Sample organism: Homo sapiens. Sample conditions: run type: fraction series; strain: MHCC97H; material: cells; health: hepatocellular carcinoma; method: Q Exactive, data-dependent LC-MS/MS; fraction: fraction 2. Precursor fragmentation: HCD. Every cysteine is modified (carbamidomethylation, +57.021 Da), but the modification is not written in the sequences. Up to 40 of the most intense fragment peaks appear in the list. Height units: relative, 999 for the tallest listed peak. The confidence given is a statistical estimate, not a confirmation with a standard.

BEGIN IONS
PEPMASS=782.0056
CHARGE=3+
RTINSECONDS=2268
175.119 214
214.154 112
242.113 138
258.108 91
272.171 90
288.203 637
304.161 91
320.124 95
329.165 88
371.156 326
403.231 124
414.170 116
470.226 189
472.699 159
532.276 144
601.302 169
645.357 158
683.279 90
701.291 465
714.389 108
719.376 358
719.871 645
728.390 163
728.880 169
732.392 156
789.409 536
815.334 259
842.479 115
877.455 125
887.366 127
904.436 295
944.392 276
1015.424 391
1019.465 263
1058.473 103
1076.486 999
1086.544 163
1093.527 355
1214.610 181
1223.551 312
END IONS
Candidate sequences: {"(ac)-M(ox)CINTEWGAFGDDGSLEDIR": "probable, 90%"}
PTMs: acetylation on the N-terminus and oxidation on M1
Formula: C98H146N26O37S2
Organism: Homo sapiens
Measured neutral mass: 2342.995 Da
Marked peaks: 175.119 -> y1; 288.203 -> y2; 403.231 -> y3; 532.276 -> y4; 645.357 -> y5; 732.392 -> y6; 789.409 -> y7; 904.436 -> y8; 1019.465 -> y9; 1076.486 -> y10; 1223.551 -> y11; 1058.473 -> y10-H2O; 320.124 -> internal FGD